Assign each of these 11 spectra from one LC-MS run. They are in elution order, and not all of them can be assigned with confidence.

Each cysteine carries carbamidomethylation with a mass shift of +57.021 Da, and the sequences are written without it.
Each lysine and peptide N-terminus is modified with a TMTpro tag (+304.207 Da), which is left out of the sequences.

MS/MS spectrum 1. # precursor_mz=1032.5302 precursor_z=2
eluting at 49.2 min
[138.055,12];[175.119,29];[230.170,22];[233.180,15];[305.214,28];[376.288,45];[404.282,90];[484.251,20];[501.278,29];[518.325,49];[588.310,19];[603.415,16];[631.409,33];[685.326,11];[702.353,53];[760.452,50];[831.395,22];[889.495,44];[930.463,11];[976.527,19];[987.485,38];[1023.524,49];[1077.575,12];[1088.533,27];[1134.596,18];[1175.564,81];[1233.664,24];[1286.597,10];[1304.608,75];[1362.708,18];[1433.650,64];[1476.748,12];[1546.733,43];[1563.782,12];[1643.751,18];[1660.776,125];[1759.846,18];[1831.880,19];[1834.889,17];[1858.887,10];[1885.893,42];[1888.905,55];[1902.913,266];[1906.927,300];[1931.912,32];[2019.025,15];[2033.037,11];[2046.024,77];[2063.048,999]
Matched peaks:
y1 175.12
whole tag 305.21
a1 376.29
b1 404.28
y5-NH3 484.25
y5 501.28
b2 518.33
y6 588.31
a3 603.42
b3 631.41
y7-NH3 685.33
y7 702.35
b4 760.45
y8 831.40
b5 889.50
y9 930.46
b6 976.53
y10 987.49
precursor-H2O^2 1023.52
b7 1077.58
y11 1088.53
b8 1134.60
y12 1175.56
b9 1233.66
y13-H2O 1286.60
y13 1304.61
b10 1362.71
y14 1433.65
b11 1476.75
y15 1546.73
b12 1563.78
y16-NH3 1643.75
y16 1660.78
Sequence: VNLEESTGVENSPTGAR (0.99)
Formula: C79[13C]7H143N23[15N]2O33
Cleavages seen: 13 of 16
Precursor neutral mass: 2063.046 Da

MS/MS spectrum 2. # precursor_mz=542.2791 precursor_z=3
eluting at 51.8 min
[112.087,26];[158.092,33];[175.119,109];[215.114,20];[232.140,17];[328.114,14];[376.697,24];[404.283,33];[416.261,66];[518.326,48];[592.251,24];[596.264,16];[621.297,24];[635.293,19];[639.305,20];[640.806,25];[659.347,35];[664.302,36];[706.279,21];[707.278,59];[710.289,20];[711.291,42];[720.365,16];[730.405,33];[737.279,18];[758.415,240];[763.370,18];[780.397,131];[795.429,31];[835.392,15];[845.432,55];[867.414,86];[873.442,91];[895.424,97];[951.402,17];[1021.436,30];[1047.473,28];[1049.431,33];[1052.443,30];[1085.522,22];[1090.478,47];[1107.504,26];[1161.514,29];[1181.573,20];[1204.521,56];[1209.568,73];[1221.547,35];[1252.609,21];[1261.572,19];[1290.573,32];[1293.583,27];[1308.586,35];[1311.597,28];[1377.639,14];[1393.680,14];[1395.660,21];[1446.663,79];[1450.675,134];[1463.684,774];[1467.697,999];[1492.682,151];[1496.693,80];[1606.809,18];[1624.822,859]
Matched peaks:
imm. R-NH3 112.09
y1-NH3 158.09
y1 175.12
y2-NH3 215.11
y2 232.14
b1 404.28
y4 416.26
b2 518.33
y7 659.35
b4 730.41
y8 758.42
b5 867.41
y9 895.42
y11-NH3 1090.48
y11 1107.50
a9 1181.57
y12-NH3 1204.52
b9 1209.57
y12 1221.55
b11 1393.68
precursor 1624.82
Sequence: VNPDDVGGEALGR plus a sodium ion in place of a proton (+21.982 Da), site not determined (0.90)
Precursor neutral mass: 1623.815 Da

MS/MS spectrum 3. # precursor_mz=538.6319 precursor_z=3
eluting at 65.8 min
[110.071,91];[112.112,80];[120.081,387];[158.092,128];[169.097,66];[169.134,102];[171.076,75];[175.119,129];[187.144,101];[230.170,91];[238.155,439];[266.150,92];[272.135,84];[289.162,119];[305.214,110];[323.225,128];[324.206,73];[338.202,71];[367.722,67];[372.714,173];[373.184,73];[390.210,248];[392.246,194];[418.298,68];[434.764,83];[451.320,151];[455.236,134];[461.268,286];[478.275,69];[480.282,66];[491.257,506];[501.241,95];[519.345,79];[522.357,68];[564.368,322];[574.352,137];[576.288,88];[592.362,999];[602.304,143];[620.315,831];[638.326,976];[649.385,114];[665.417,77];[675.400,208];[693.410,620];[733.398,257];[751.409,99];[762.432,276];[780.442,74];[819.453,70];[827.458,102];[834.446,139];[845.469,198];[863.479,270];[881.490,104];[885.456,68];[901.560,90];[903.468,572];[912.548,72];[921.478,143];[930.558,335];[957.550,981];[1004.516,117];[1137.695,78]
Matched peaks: none
Sequence: not identified
Precursor neutral mass: 1612.874 Da

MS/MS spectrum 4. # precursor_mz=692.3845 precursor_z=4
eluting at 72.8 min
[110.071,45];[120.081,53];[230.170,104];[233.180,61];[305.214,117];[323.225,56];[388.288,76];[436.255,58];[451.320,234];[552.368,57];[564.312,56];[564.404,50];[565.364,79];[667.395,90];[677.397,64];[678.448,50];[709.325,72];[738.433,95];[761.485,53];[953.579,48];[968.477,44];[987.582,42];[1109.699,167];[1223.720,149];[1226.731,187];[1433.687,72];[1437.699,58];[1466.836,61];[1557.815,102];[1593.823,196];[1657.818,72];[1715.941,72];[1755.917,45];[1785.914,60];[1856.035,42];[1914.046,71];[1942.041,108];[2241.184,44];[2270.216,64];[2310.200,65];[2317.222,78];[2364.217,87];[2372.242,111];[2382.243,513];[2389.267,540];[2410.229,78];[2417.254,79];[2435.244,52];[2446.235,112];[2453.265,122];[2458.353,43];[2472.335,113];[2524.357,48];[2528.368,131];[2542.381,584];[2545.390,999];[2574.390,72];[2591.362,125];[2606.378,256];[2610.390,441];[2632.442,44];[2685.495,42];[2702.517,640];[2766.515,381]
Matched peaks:
whole tag 305.21
b1 436.26
y1 451.32
b2 564.31
y2 565.36
b3 677.40
y3 678.45
y4-CH4SO 761.49
b4 1109.70
b7 1466.84
y11-CH4SO 1593.82
y11 1657.82
a11 1914.05
b11 1942.04
precursor 2766.52
Sequence: MQLKPMEINPEM[+15.9949]LNK with a sodium ion in place of a proton (+21.982 Da) (unlocalised) (0.40)
Precursor neutral mass: 2765.509 Da

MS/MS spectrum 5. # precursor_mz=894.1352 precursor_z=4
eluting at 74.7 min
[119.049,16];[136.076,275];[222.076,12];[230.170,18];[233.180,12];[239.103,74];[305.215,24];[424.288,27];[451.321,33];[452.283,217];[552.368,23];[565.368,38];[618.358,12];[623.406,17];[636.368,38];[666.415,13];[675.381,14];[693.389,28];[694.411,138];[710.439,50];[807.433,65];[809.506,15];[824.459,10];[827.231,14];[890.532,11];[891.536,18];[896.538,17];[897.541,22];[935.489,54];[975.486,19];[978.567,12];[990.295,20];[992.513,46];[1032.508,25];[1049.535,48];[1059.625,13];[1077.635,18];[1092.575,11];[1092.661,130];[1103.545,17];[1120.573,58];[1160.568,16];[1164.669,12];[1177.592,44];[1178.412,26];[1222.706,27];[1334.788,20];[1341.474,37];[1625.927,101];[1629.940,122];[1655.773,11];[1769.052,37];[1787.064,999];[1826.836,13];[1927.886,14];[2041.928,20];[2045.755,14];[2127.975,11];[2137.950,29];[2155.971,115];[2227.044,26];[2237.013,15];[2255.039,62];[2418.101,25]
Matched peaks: none
Sequence: unidentified
Precursor neutral mass: 3572.512 Da

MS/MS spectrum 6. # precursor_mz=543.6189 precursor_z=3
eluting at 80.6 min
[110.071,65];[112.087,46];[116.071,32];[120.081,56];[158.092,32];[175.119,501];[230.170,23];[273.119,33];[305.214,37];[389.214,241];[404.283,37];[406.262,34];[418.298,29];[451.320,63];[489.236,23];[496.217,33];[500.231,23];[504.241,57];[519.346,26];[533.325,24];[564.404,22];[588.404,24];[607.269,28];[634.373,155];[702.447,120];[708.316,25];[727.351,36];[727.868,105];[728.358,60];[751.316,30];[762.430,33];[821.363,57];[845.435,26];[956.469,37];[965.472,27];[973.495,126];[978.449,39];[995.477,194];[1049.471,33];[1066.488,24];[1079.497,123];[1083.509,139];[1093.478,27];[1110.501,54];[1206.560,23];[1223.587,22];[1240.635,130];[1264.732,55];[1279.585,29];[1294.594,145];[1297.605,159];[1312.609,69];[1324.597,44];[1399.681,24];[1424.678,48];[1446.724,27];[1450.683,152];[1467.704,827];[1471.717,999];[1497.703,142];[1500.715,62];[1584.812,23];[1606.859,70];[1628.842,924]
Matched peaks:
imm. R-NH3 112.09
y1-NH3 158.09
y1 175.12
y2-NH3 273.12
whole tag 305.21
y3 389.21
b1 406.26
y4 504.24
b2 519.35
y6-H2O 728.36
y7 845.44
y8-NH3 956.47
y8 973.50
y9-NH3 1093.48
y9 1110.50
y10-NH3 1206.56
y10 1223.59
b8 1240.64
precursor 1628.84
Sequence: TLDQVLEDVDR and a sodium ion in place of a proton (+21.982 Da), position not fixed by the fragments (0.90)
Precursor neutral mass: 1627.835 Da

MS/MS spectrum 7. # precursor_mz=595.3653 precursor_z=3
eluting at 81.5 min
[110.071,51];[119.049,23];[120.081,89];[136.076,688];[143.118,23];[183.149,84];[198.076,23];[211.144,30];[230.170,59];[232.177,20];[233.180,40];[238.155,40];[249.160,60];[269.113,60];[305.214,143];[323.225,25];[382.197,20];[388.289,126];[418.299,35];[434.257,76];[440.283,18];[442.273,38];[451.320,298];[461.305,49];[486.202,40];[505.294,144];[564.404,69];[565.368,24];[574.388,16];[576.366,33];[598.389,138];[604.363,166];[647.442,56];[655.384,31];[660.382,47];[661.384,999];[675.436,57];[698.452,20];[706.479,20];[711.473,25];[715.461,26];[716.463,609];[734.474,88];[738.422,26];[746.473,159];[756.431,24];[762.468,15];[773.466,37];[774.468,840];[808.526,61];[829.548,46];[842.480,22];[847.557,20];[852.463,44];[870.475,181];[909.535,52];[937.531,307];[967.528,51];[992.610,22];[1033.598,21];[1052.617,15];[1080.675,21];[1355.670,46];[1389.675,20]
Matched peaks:
imm. Y 136.08
whole tag 305.21
b1 434.26
y1 451.32
b2 505.29
y2 564.40
a3 576.37
b3 604.36
y3 647.44
b4 661.38
y4-H2O 716.46
y4 734.47
a5 746.47
b5 774.47
y5-H2O 829.55
y5 847.56
a6 909.54
b6 937.53
y6-H2O 992.61
Sequence: EAVGIYIST[-18.0106]LK (0.85) or EAVGIYIS[-18.0106]TLK (0.05)
The peaks do not settle the modification site.
Formula: C71[13C]14H140N14[15N]4O22
Cleavages seen: 10 of 10
Precursor neutral mass: 1783.074 Da

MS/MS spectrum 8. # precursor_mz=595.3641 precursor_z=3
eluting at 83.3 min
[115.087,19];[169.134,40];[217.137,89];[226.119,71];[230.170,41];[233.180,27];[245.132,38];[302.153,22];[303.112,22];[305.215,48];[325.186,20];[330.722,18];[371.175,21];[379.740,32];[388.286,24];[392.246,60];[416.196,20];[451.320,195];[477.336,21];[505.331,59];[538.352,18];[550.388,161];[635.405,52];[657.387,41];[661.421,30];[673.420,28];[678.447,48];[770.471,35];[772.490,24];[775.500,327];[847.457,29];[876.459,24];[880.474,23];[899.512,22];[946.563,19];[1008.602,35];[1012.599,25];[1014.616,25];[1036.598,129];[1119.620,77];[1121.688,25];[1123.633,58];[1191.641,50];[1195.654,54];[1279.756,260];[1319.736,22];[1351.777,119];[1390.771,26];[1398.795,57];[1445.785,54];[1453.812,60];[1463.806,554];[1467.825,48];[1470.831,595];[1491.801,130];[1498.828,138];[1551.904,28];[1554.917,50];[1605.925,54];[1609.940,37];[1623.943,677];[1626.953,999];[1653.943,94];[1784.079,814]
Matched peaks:
whole tag 305.22
b1 392.25
y1 451.32
a2 477.34
b2 505.33
y2 538.35
y3 635.41
b4 673.42
b5 772.49
y5 899.51
a7 1008.60
y6 1012.60
b7 1036.60
y9 1279.76
precursor 1784.08
Sequence: SIPAVLEIPSK with a sodium ion in place of a proton (+21.982 Da); the site is not settled (0.40)
Precursor neutral mass: 1783.070 Da

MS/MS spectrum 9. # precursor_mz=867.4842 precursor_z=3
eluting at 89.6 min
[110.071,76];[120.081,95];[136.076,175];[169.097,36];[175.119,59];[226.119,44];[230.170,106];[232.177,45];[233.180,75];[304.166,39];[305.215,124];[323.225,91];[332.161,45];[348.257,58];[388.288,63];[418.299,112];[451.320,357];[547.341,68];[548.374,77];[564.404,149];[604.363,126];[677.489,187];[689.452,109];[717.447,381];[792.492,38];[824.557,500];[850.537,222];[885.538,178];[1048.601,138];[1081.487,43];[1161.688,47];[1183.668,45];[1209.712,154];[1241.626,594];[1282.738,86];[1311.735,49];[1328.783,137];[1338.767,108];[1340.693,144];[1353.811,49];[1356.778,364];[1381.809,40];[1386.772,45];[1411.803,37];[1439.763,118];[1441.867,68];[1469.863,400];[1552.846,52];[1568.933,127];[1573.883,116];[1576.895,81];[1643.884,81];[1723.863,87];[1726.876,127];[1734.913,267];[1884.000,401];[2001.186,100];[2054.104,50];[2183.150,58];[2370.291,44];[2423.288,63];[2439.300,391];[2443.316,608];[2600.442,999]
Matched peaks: none
Sequence: unassigned
Precursor neutral mass: 2599.431 Da

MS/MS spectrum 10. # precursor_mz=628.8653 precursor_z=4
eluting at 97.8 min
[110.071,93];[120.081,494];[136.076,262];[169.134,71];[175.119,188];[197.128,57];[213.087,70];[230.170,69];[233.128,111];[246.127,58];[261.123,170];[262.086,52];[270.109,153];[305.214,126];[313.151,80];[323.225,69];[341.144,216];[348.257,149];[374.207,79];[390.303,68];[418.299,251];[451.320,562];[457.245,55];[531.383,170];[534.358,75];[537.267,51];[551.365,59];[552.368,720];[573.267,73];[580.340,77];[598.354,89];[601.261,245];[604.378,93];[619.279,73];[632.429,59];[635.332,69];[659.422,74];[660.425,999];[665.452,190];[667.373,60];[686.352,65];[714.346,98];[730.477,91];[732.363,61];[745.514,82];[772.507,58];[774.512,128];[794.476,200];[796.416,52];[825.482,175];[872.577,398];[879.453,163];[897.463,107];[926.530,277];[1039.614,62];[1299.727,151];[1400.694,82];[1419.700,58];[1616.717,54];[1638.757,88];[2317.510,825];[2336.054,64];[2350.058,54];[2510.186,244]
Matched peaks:
imm. Y 136.08
int VP-CO 169.13
int VP 197.13
int PD 213.09
int PY-CO 233.13
int PY 261.12
int TC 262.09
int PDG 270.11
whole tag 305.21
int PDGA 341.14
int PYI 374.21
a1 390.30
b1 418.30
y1 451.32
b2 531.38
y2-H2O 534.36
y2 552.37
int PDGAPY 601.26
a3 632.43
b3 660.43
y3 665.45
y4 825.48
b5 872.58
y5 926.53
y6 1039.61
y8 1299.73
Sequence: IIELVPDGAPYITCITK with an M+1 precursor (0.99)
Formula: C103[13C]14H193N21[15N]4O32S
Cleavages seen: 11 of 16
Precursor neutral mass: 2511.432 Da (M+1 peak)

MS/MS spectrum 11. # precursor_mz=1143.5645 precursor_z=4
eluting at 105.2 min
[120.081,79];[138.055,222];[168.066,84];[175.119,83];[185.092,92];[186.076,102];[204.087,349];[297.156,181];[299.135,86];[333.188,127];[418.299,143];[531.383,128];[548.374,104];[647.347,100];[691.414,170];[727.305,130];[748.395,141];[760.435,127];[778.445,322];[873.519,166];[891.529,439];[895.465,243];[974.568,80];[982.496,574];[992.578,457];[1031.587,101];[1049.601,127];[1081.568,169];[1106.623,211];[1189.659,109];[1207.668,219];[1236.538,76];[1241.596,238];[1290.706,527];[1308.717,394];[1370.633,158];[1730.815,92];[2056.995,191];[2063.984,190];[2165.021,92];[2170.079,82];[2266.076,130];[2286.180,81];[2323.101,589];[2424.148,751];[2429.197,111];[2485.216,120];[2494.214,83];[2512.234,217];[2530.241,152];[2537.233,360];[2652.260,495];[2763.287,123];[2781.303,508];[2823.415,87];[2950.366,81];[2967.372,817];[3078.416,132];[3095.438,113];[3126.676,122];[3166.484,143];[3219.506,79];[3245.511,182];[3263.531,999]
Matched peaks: none
Sequence: no confident match
Precursor neutral mass: 4570.229 Da

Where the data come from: Taxonomy: Rattus norvegicus. The proteins had been digested by trypsin. MS instrument: Q Exactive HF.